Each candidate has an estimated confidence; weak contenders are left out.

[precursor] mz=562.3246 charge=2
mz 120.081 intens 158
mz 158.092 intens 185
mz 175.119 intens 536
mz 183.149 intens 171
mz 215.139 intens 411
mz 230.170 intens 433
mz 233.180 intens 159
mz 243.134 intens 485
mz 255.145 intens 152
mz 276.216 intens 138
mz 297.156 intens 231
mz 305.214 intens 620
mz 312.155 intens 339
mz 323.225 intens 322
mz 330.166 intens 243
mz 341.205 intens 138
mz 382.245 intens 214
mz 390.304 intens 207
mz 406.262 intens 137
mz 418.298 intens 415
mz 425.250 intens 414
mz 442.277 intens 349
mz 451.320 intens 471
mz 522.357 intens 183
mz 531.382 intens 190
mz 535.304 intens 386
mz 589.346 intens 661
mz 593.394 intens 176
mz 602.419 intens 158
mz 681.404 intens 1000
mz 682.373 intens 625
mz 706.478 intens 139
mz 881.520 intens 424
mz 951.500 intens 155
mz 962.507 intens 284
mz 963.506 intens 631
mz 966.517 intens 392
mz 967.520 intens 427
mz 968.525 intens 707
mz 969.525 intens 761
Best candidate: (+304.21)-TEFPLGR, very likely, 85%; or other, long shot, 15%
Modified residues: a TMTpro tag on the N-terminus
Formula: C45[13C]7H83N11[15N]2O14
Mass error: -1.0 ppm
Explained intensity: 29%
Bonds covered: 4 of 6
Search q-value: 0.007
Order not shown by the fragments: P4-G6
Annotated peaks:
mz 120.081 intens 158 = Imm-F
mz 158.092 intens 185 = y1-NH3
mz 175.119 intens 536 = y1
mz 183.149 intens 171 = ?
mz 215.139 intens 411 = ?
mz 230.170 intens 433 = ?
mz 233.180 intens 159 = ?
mz 243.134 intens 485 = ?
mz 255.145 intens 152 = ?
mz 276.216 intens 138 = ?
mz 297.156 intens 231 = ?
mz 305.214 intens 620 = intact tag
mz 312.155 intens 339 = ?
mz 323.225 intens 322 = ?
mz 330.166 intens 243 = ?
mz 341.205 intens 138 = ?
mz 382.245 intens 214 = ?
mz 390.304 intens 207 = ?
mz 406.262 intens 137 = b1
mz 418.298 intens 415 = ?
mz 425.250 intens 414 = y4-NH3
mz 442.277 intens 349 = y4
mz 451.320 intens 471 = ?
mz 522.357 intens 183 = ?
mz 531.382 intens 190 = ?
mz 535.304 intens 386 = b2
mz 589.346 intens 661 = y5
mz 593.394 intens 176 = ?
mz 602.419 intens 158 = ?
mz 681.404 intens 1000 = ?
mz 682.373 intens 625 = b3
mz 706.478 intens 139 = ?
mz 881.520 intens 424 = ?
mz 951.500 intens 155 = ?
mz 962.507 intens 284 = ?
mz 963.506 intens 631 = ?
mz 966.517 intens 392 = ?
mz 967.520 intens 427 = ?
mz 968.525 intens 707 = ?
mz 969.525 intens 761 = ?

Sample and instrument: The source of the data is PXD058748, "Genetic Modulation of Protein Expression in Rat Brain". The sample originates from Rattus norvegicus. Peptides were generated by digestion with trypsin. The peptide ions were fragmented by HCD; the mass spectrometer was Orbitrap Fusion.